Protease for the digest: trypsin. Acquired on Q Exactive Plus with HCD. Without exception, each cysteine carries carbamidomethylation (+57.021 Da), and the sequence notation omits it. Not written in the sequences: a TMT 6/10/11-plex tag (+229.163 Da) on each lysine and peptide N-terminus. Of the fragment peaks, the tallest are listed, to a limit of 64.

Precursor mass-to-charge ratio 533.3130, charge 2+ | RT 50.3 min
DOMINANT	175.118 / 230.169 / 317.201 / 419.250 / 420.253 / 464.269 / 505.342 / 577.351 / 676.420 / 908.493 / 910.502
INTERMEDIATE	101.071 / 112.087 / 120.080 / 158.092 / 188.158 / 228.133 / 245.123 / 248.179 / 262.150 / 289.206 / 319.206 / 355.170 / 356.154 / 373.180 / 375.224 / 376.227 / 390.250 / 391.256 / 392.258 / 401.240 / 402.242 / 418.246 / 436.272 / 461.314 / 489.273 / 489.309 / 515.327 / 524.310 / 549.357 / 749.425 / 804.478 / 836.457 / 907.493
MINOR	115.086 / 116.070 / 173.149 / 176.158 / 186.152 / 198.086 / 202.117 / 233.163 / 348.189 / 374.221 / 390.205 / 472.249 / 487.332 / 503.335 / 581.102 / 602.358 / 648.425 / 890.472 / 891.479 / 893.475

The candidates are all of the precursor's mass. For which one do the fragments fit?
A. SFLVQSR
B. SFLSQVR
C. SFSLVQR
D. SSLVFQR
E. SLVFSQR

(A)

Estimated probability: 0.99
Peak assignments: immonium Q at 101.071; immonium R-NH3 at 112.087; immonium F at 120.080; y1-NH3 at 158.092; y1 at 175.118; whole tag at 230.169; y2-NH3 at 245.123; y2 at 262.150; a1 at 289.206; b1 at 317.201; y3-NH3 at 373.180; y3 at 390.205; a2 at 436.272; b2 at 464.269; y4-NH3 at 472.249; y4 at 489.273; p-H2O++ at 524.310; a3 at 549.357; b3 at 577.351; y5 at 602.358; a4 at 648.425; b4 at 676.420; y6 at 749.425; b5 at 804.478